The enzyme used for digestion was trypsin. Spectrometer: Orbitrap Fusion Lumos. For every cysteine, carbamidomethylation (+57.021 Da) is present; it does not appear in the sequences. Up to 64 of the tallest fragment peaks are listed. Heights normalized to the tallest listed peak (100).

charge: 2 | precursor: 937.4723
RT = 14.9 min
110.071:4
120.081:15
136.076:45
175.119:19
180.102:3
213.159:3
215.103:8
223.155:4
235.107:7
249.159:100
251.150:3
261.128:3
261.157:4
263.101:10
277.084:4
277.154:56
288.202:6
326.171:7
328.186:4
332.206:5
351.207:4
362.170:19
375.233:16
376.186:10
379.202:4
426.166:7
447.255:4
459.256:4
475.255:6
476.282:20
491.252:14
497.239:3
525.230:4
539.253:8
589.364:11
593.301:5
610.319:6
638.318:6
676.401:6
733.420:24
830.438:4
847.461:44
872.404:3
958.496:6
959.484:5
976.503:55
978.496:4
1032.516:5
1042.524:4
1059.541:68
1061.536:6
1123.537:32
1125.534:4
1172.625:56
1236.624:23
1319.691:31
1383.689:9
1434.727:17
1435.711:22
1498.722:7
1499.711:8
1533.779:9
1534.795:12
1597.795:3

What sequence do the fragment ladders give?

At charge 2+, a precursor m/z of 937.4723 gives a neutral mass of 1872.930 Da.

y ions, from the C-terminus, starting at water plus a proton (19.018):
y1 175.119: +156.101 = R
y2 288.202: +113.083 = L/I
y3 375.233: +87.031 = S
y4 476.282: +101.049 = T
y5 589.364: +113.082 = L/I
y6 676.401: +87.037 = S
y7 733.420: +57.019 = G
y8 847.461: +114.041 = N
y9 976.503: +129.042 = E
y10 1123.537: +147.034 = M(+15.99)
y11 1236.624: +113.087 = L/I
y12 1383.689: +147.065 = F
y13 1498.722: +115.033 = D
y14 1597.795: +99.073 = V
Between the last y ion and the whole peptide (MH+): 276.14 = tentatively L/I + Y, order unknown

Stepping through the b ions from the N-terminus, beginning from a proton (1.007):
b2 277.154: +276.147 = tentatively L/I + Y, order unknown
b4 491.252: +214.098 = tentatively D + V, order unknown
b5 638.318: +147.066 = F
b? 1499.711: +861.393 = a stretch that the mass alone does not identify
From the final b ion to the full peptide (MH+, water subtracted): 356.22 = a stretch that the mass alone does not identify

Sequence with mass gaps: <276.147>VDFLM(ox)ENGSLTSLR. L stands for leucine or isoleucine, which have the same mass.

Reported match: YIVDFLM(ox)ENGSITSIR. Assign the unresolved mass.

Gap 276.147 -> YI (276.147)
Peptide mass: 1872.929 Da (calculated).

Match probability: 99%
Peaks accounted for:
  120.081 Imm-F
  136.076 Imm-Y
  175.119 y1
  213.159 internal IV
  215.103 internal VD
  235.107 internal DF-CO
  249.159 a2
  261.128 internal LM(ox)
  261.157 internal FL
  263.101 internal DF
  277.084 internal M(ox)E
  277.154 b2
  288.202 y2
  328.186 internal IVD
  362.170 internal VDF
  375.233 y3
  376.186 internal DFL
  459.256 y4-NH3
  475.255 internal IVDF
  476.282 y4
  491.252 b4
  589.364 y5
  610.319 a5
  638.318 b5
  676.401 y6
  733.420 y7
  830.438 y8-NH3
  847.461 y8
  958.496 y9-H2O
  959.484 y9-NH3
  976.503 y9
  1059.541 y10-CH4SO
  1123.537 y10
  1172.625 y11-CH4SO
  1236.624 y11
  1319.691 y12-CH4SO
  1383.689 y12
  1434.727 y13-CH4SO
  1435.711 b13-CH4SO
  1498.722 y13
  1499.711 b13
  1533.779 y14-CH4SO
  1534.795 y14-CH4SO isotope
  1597.795 y14